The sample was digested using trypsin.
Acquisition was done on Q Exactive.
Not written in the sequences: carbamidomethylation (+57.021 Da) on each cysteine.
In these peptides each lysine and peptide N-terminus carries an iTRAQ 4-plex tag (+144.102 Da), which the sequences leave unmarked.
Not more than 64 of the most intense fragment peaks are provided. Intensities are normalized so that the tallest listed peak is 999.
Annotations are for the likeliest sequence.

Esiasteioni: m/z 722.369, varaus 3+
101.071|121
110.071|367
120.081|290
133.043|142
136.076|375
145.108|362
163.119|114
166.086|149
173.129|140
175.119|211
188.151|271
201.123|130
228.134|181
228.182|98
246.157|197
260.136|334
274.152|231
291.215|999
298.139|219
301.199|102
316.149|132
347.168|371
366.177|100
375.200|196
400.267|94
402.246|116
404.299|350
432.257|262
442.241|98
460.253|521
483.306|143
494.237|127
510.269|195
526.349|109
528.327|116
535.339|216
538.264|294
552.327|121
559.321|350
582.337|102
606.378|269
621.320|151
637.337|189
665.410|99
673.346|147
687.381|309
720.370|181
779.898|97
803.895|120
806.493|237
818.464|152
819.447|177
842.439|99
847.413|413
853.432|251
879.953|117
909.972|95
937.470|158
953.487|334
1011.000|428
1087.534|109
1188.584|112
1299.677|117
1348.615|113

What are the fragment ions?
y1 166.086
y5 621.320
y7 847.413
y13^2 803.895
y14^2 853.432
y15^2 909.972
y16^2 953.487
b1 260.136
b2 347.168
b3 460.253
b4 559.321
b5 687.381
y9-17 1087.534
y10-17 1188.584
y11-17 1348.615
b3-18 442.241
b13-17^2 842.439
a3 432.257
imm(Q) 101.071
imm(F) 120.081
imm(C(cam)) 133.043
intact tag 145.108

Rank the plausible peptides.
DSIVQLCTTRPERPMAF
Assignment confidence: 0.99